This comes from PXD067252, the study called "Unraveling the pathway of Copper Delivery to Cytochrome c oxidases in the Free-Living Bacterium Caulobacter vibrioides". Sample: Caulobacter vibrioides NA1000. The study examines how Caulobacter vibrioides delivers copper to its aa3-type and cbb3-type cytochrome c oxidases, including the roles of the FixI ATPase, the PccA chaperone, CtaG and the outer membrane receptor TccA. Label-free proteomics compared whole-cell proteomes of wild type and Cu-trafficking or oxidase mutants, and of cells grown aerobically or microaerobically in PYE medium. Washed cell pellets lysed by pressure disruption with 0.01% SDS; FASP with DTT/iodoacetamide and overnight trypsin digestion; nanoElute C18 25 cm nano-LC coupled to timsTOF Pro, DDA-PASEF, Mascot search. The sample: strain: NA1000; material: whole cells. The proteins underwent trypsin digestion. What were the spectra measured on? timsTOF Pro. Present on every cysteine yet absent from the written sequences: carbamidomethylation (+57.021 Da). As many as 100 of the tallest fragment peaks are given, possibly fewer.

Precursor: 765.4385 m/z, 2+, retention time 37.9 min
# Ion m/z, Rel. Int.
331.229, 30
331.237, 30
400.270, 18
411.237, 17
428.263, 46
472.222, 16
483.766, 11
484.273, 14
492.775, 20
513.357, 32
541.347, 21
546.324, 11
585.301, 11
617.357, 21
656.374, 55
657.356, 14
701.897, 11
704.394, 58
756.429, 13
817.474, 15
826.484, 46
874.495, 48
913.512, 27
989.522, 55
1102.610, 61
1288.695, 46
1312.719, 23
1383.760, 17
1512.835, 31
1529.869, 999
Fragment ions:
y3 +IAK	331.237
y5 +SQ	546.324
y6 +A	617.357
y7 +S	704.394
y8 +L	817.474
y9 +G	874.495
y10 +D	989.522
y11 +L	1102.610
y12 +W	1288.695
b3 +KLW	428.263
b4 +L	541.347
b5 +D	656.374
b7 +GL	826.484
b8 +S	913.512
b9++ +A	492.775
b12 +SQI	1312.719
b13 +A	1383.760
b3-NH3	411.237
b9-H2O++	483.766
a3	400.270
p-H2O++	756.429
p	1529.869
Candidate: KLWLDGLSASQIAK (very high)
Chemical formula: C70H116N18O20
Theoretical neutral mass: 1528.8613 Da
Precursor error: +0.7 ppm
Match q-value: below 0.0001
Protein's organism: Caulobacter vibrioides
Precursor neutral mass: 1528.862 Da
Order not shown by the fragments: K1-L2, S10-Q11